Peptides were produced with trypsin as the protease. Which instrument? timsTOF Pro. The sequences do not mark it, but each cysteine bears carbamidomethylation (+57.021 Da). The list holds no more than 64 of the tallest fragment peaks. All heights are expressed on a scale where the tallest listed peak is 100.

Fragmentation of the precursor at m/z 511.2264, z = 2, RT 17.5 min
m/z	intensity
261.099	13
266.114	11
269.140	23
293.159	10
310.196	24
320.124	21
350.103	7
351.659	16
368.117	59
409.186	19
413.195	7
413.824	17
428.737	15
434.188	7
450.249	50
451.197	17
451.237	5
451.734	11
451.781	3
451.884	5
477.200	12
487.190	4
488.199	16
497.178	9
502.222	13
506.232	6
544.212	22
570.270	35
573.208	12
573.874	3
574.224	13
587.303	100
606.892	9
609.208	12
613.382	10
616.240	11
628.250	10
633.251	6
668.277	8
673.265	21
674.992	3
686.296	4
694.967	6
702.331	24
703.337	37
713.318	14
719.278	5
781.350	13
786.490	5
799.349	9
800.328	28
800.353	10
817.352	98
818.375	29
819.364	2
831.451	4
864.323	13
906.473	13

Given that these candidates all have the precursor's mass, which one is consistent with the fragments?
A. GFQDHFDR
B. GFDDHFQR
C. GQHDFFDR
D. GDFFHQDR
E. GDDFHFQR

Option: B; peptide: GFDDHFQR. Matched ions (b and y): 2 for A, 7 for B, 0 for C, 2 for D and 3 for E.

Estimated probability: 99%
Matched peaks: 320.124 b3 | 368.117 int DDH | 409.186 y6^2 | 413.195 int HFQ | 450.249 y3 | 502.222 p-H2O^2 | 570.270 y4-NH3 | 587.303 y4 | 702.331 y5 | 719.278 b6 | 799.349 y6-H2O | 800.328 y6-NH3 | 817.352 y6